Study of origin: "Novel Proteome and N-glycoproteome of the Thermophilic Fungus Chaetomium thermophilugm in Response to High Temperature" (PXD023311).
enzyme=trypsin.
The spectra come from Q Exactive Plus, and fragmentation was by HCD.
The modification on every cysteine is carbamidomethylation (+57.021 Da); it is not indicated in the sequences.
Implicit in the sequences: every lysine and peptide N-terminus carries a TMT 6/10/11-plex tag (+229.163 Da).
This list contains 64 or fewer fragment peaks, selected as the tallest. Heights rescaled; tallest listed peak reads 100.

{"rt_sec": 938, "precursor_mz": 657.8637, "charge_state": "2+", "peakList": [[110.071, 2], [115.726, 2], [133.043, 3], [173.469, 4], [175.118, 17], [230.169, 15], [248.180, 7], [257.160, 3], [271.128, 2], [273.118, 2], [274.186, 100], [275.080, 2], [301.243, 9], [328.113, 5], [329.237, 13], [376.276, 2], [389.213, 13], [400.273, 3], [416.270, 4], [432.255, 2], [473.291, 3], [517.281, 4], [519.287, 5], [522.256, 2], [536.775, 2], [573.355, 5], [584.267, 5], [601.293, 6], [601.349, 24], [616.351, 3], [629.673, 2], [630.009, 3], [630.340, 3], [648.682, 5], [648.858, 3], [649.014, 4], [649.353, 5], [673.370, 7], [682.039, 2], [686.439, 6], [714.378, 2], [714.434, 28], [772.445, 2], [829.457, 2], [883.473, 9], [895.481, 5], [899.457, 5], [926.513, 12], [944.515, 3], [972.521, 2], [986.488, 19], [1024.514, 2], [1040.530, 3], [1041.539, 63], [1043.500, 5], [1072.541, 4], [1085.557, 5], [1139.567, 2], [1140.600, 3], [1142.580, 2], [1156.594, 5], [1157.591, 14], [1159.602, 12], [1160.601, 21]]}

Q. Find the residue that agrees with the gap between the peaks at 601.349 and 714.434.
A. The interval measures 113.085 and matches leucine or isoleucine (L/I), residue mass 113.084.

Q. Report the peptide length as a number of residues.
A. Its length is 10 residues.

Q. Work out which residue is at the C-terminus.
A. R (arginine).

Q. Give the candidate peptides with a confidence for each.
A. VSGQLPDDVR
Estimated confidence: 0.99

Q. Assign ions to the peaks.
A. 175.118 [y1], 230.169 [cleaved tag], 257.160 [y2-NH3], 273.118 [int SGQ], 274.186 [y2], 301.243 [a1], 328.113 [int PDD], 329.237 [b1], 389.213 [y3], 416.270 [b2], 473.291 [b3], 573.355 [a4], 584.267 [y5-NH3], 601.293 [y5], 601.349 [b4], 648.858 [p-H2O^2], 649.353 [p-NH3^2], 686.439 [a5], 714.378 [y6], 714.434 [b5], 899.457 [y8], 926.513 [b7], 986.488 [y9], 1024.514 [b8-NH3], 1041.539 [b8], 1140.600 [b9]

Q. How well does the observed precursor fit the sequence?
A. The theoretical m/z is 657.8644, which gives an error of -1.0 ppm.

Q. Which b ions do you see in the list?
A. b1, b2, b3, b4, b5, b7, b8 and b9.